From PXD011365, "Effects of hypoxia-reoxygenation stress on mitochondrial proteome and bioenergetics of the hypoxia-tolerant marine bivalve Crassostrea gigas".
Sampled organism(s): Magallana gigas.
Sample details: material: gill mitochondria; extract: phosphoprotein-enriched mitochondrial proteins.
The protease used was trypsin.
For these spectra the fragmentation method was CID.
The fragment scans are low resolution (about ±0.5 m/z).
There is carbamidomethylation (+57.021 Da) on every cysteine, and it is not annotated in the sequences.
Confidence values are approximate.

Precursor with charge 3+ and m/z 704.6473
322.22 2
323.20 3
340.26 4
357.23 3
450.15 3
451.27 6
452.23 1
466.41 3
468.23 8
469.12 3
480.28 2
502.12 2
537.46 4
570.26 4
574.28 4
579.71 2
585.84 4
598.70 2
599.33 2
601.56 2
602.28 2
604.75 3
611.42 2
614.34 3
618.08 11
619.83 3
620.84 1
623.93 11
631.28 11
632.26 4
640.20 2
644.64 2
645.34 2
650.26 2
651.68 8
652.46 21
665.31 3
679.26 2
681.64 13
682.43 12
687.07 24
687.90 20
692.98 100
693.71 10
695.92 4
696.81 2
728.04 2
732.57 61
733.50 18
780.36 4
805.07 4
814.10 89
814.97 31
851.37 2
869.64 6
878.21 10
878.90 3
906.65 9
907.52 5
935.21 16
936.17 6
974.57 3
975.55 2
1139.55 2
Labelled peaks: y5 = 574.28 | y6^2 = 323.20 | y9^2 = 466.41 | y13^2 = 681.64 | y14^2 = 732.57 | y15^2 = 814.10 | y16^2 = 878.21 | y17^2 = 906.65 | y18^2 = 935.21 | y18^3 = 623.93 | b5-H2O = 468.23 | b6-H2O = 631.28
Matches:
- ENGGQYTCEAATQGAPSDKK	99%
Elemental formula: C85H134N26O35S
Calculated mass: 2110.9226 Da
Share of listed intensity explained: 39%
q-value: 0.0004
Neutral mass: 2110.920 Da